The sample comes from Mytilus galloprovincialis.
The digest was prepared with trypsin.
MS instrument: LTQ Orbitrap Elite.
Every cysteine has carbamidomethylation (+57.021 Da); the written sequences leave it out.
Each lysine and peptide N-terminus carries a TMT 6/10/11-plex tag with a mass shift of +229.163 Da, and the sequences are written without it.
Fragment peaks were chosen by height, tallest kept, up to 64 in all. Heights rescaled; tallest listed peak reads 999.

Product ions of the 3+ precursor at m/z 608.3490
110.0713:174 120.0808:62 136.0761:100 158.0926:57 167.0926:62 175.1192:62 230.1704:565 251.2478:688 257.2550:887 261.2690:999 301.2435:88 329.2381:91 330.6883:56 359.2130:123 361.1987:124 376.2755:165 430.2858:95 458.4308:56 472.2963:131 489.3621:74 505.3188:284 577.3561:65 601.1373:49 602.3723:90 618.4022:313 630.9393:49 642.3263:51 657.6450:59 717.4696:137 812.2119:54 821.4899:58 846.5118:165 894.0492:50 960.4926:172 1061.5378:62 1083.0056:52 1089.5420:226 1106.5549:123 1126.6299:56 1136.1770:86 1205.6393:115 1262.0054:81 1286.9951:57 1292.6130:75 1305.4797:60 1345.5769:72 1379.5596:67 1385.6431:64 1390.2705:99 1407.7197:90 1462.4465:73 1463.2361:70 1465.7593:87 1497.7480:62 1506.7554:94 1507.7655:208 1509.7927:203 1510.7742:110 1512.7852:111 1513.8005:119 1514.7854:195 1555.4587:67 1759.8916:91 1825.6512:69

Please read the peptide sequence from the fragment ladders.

The precursor m/z of 608.3490 at charge 3+ translates to a neutral mass of 1822.025 Da.

y ions: C-terminus first, starting mass water plus a proton (19.018):
y1 376.2755: +357.2577 = K(+229.16)
y2 505.3188: +129.0433 = E
y3 618.4022: +113.0834 = L/I
y4 717.4696: +99.0674 = V
y5 846.5118: +129.0422 = E
From the last y ion up to MH+: 976.52 = residues not identified by this step

b fragments, read from the N-terminus, starting with one proton (1.007):
b1 329.2381: +328.2308 = V with the terminal +229.16
b2 430.2858: +101.0477 = T
b3 577.3561: +147.0703 = F
b ion 1205.6393: +628.2832 = residues not identified by this step
The whole peptide (MH+ - H2O) lies 599.38 above the last b ion, matching residues not identified by this step

Given the precursor mass, the b ion at 577.3561 and the y ion at 846.5118 break bonds that are 400.17 apart: residues not identified by this step

Partial sequence: VTF{400.17}EVLEK. Any L could be I.

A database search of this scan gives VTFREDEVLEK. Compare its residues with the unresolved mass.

400.17 = RED (calculated 400.171)
The whole peptide comes to 1822.024 Da, against 1822.025 measured.

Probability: 0.99
Fragment ions: F immonium = 120.0808 | tag ion = 230.1704 | a1 = 301.2435 | b1 = 329.2381 | y1 = 376.2755 | b2 = 430.2858 | y2 = 505.3188 | b3 = 577.3561 | y3 = 618.4022 | y4 = 717.4696 | y5 = 846.5118 | b6-17 = 960.4926 | b7-17 = 1089.5420 | b8 = 1205.6393